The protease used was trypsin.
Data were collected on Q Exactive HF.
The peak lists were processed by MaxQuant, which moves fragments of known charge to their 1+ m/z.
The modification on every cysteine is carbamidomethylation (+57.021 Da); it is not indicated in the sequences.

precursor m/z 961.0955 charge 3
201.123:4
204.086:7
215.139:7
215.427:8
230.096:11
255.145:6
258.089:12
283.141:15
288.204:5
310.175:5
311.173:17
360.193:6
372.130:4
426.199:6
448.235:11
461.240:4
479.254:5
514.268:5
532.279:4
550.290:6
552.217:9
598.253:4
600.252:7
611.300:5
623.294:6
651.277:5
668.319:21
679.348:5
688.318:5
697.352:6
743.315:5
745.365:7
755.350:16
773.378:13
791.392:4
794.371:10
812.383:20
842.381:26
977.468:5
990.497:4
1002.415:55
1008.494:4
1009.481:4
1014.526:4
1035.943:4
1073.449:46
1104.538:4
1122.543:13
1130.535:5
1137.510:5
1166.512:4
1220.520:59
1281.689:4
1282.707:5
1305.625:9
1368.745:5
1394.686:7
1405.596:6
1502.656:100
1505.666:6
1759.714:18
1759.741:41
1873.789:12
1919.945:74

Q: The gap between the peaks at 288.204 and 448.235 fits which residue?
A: It works out to 160.031, which fits cysteine (C) with carbamidomethylation (residue mass 160.031).

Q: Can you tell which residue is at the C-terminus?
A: R (arginine).

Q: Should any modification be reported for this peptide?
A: Nope.

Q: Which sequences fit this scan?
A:
1) LTYTAFDPVNPCPGQFACSSGYCIR - 99%

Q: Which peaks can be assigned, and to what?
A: y2 at 288.20; y3 at 448.24; y4 at 611.30; y5 at 668.32; y6 at 755.35; y7 at 842.38; y8 at 1002.42; y9 at 1073.45; y10 at 1220.52; y12 at 1405.60; y13 at 1502.66; y15 at 1759.74; y16 at 1873.79; y20++ at 1166.51; b2 at 215.14; b4 at 479.25; b5 at 550.29; b6 at 697.35; b7 at 812.38; b9 at 1008.49; b10 at 1122.54; y13-NH3++ at 743.32; b3-H2O at 360.19; b4-H2O at 461.24; b5-H2O at 532.28; b6-H2O at 679.35; b7-H2O at 794.37; b9-H2O at 990.50; b10-H2O at 1104.54; int PC-CO at 230.10; int PC at 258.09; int PGQ at 283.14; int PVN at 311.17; int DPVN at 426.20

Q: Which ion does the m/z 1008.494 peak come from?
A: m/z: 1008.494 | Ion: b9 | Description: the first 9 residues (LTYTAFDPV), charge 1+

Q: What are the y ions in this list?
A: y2, y3, y4, y5, y6, y7, y8, y9, y10, y12, y13, y15, y16 and y20.

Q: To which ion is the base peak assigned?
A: m/z 1502.656 is assigned as y13, that is, the last 13 residues (PGQFACSSGYCIR), charge 1+.

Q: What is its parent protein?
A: Suppressor of tumorigenicity 14 protein homolog (st14, H9GXL1), residues 433 to 457.